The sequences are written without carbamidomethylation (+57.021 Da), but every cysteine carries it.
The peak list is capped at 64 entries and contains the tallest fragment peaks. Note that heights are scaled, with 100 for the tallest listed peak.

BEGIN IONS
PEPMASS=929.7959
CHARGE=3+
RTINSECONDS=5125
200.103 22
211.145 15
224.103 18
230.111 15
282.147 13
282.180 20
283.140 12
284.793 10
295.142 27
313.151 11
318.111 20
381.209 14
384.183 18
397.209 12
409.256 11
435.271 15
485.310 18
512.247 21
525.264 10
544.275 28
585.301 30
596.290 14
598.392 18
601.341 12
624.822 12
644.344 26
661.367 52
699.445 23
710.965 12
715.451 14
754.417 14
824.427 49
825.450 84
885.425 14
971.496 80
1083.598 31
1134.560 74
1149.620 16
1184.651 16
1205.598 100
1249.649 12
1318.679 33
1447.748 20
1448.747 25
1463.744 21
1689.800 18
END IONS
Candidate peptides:
* AQQKEPM(ox)IGVNQELAYFYPELFR [98%]
PTMs: oxidation on M7; Molecular formula: C128H191N31O37S; Calculated monoisotopic mass: 2786.3738 Da; Cleavages seen: 9 of 22; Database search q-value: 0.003; Stretches of unproven order: A1-Q2, Q3-E5, P6-E13, P19-E20, L21-R23
What each peak is:
m/z 435.271: y3
m/z 661.367: y5
m/z 824.427: y6
m/z 971.496: y7
m/z 1134.560: y8
m/z 1205.598: y9
m/z 1318.679: y10
m/z 200.103: b2
m/z 585.301: b5
m/z 644.344: y5-NH3

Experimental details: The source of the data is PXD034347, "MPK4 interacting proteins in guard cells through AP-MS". Organism(s): Arabidopsis thaliana. The sample: treatment: bait: anti-FLAG immunoprecipitation; extract: anti-FLAG immunoprecipitate. Digestion of the proteins employed trypsin. Measured on Q Exactive (HCD).